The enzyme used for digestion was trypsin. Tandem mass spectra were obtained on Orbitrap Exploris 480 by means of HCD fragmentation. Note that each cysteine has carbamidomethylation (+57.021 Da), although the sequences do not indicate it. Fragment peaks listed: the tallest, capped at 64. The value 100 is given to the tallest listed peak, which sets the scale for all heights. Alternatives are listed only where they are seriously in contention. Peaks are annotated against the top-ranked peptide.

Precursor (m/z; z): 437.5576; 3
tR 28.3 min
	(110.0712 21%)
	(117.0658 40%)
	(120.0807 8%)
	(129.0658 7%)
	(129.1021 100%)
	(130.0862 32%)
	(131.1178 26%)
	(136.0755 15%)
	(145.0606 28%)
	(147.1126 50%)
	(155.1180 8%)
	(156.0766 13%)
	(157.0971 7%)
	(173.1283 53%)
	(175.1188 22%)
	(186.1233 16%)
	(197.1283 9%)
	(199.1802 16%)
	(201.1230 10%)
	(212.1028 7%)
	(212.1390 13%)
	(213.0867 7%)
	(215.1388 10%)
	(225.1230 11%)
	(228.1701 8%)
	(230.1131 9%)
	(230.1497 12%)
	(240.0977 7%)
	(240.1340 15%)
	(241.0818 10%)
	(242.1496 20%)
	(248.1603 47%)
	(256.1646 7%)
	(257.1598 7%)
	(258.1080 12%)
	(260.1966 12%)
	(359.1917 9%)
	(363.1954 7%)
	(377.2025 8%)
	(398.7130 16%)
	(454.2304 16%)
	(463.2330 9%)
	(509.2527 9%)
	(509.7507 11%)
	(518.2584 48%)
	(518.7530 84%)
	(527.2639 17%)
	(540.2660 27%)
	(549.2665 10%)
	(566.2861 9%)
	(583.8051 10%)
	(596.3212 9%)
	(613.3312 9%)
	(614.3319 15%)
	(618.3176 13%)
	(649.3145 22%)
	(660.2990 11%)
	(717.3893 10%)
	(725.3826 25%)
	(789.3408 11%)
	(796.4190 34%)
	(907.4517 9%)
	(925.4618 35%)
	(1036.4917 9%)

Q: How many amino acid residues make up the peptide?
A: The peptide is 12 residues long.

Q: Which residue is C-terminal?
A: Lysine, K.

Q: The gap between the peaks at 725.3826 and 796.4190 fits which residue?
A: Observed 71.0364, residue mass 71.0371, matched to alanine (A).

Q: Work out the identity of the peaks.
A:
117.0658 a2
129.0658 int AG
129.1021 y1-H2O
130.0862 y1-NH3
136.0755 imm(Y)
145.0606 b2
147.1126 y1
173.1283 int SL-CO
186.1233 int GK
201.1230 int SL
230.1131 int QE-CO
230.1497 a3
240.0977 int QE-H2O
240.1340 b3-H2O
242.1496 int LQ
248.1603 y2
257.1598 int AGK
258.1080 int QE
359.1917 y3-H2O
363.1954 y6^2+
377.2025 y3
398.7130 y7^2+
454.2304 y8-H2O^2+
463.2330 y8^2+
518.2584 y9-H2O^2+
518.7530 y9-NH3^2+
527.2639 y9^2+
540.2660 y4
583.8051 y10^2+
618.3176 y11-H2O^2+
725.3826 y6
796.4190 y7
907.4517 y8-H2O
925.4618 y8
1036.4917 y9-NH3

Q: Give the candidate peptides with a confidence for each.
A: GSLQEAGKYETK 99%

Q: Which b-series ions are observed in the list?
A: b2.

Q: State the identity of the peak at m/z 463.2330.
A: m/z 463.2330 is labelled y8^2+, which refers to the last 8 residues (EAGKYETK), charge 2+.

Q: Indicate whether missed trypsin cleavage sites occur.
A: 1 altogether: after K8.

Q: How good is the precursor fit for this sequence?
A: We calculate m/z 437.5577, so the error is -0.3 ppm.